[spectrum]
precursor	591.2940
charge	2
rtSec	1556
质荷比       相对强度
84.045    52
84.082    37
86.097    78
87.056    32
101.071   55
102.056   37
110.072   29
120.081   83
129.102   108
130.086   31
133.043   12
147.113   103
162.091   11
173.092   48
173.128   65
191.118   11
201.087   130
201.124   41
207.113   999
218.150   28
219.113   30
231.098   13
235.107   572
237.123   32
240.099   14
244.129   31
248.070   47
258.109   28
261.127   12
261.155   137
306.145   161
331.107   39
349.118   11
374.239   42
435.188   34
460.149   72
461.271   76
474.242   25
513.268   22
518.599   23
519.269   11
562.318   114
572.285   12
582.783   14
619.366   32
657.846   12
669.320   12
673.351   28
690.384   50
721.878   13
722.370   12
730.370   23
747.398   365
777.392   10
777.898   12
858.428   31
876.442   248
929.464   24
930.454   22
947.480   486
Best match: SFAEGQTSINK [0.99]
Modified residues: none | Calculated monoisotopic mass: 1180.5724 Da | Mass error: +0.9 ppm | Intensity explained: 90% | From protein: Histone-lysine N-methyltransferase NSD3 (NSD3, Q9BZ95) | Protein positions: 1025-1035 | Protein's organism: Homo sapiens | Neutral mass: 1180.573 Da
Fragment annotation:
immonium E-H2O: 84.045
immonium K-NH3: 84.082
immonium L/I: 86.097
immonium N: 87.056
immonium Q: 101.071
immonium E: 102.056
immonium F: 120.081
y1-H2O: 129.102
y1-NH3: 130.086
y1: 147.113
internal AE-CO: 173.092
internal SI-CO: 173.128
internal FA-CO: 191.118
internal AE: 201.087
internal SI: 201.124
a2: 207.113
internal FA: 219.113
b2: 235.107
internal AEG-H2O: 240.099
y2-NH3: 244.129
internal AEG: 258.109
y2: 261.155
b3: 306.145
y3: 374.239
b4: 435.188
y4: 461.271
y9^2: 474.242
y5: 562.318
prec-NH3^2: 582.783
y6-NH3: 673.351
y6: 690.384
y7-NH3: 730.370
y7: 747.398
y8-H2O: 858.428
y8: 876.442
y9-H2O: 929.464
y9-NH3: 930.454
y9: 947.480

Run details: The origin of the sample is Homo sapiens. Sample conditions: strain: U2OS; treatment: hydroxyurea; time: 24 h; extract: His10-SUMO-2 conjugate purification (denaturing). The proteins had been digested by trypsin. Fragmentation technique: HCD.